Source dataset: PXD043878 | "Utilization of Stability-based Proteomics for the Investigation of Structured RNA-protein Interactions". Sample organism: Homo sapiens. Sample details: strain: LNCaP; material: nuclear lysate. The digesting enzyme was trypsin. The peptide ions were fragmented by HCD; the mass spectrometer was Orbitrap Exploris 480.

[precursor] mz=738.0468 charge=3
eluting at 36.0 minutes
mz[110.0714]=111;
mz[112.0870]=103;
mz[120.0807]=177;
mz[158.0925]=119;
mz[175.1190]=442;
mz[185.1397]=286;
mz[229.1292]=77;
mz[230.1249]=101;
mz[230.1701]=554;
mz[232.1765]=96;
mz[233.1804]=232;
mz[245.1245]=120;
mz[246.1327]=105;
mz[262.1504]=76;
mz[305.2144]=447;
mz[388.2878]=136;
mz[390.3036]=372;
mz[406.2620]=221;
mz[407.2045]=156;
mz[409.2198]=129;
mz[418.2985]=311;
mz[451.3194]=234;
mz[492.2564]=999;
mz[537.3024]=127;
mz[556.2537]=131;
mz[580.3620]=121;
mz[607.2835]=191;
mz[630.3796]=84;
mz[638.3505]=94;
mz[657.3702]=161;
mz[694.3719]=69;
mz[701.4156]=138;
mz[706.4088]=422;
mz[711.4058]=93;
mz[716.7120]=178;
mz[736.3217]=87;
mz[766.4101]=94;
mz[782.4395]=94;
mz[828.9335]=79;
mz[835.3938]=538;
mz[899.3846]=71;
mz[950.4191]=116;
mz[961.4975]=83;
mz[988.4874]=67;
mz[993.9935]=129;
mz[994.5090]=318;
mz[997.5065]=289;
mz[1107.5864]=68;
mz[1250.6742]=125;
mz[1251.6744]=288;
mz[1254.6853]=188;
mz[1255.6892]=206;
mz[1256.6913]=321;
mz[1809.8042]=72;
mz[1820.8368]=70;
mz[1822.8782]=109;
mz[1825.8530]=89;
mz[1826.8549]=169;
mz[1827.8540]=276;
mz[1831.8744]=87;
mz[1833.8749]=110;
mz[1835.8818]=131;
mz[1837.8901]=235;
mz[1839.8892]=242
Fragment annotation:
| m/z | ion |
|---|---|
| 112.0870 | imm. R-NH3 |
| 120.0807 | imm. F |
| 158.0925 | y1-NH3 |
| 175.1190 | y1 |
| 245.1245 | y2-NH3 |
| 262.1504 | y2 |
| 305.2144 | tag ion |
| 406.2620 | b1 |
| 409.2198 | y3 |
| 492.2564 | y4-CH4SO |
| 537.3024 | b2 |
| 556.2537 | y4 |
| 607.2835 | y5-CH4SO |
| 638.3505 | b3 |
| 657.3702 | b6^2 |
| 716.7120 | prec-CH4SO^3 |
| 736.3217 | y6-CH4SO |
| 766.4101 | b4 |
| 828.9335 | b9^2 |
| 835.3938 | y7-CH4SO |
| 899.3846 | y7 |
| 950.4191 | y8-CH4SO |
Putative peptide: [TMTpro]-TMTQK[TMTpro]DVEDM[Oxidation]FSR 0.99
Chemical formula: C81[13C]14H156N20[15N]4O31S2 | Theoretical neutral mass: 2211.1161 Da | Bond coverage: 9 of 12 | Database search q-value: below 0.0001 | From protein: ELAV-like protein 1 (ELAVL1, Q15717) | Position in protein: 116-128 | Organism: Homo sapiens | Order not fixed by the main ion series: K5-D6, V7-D9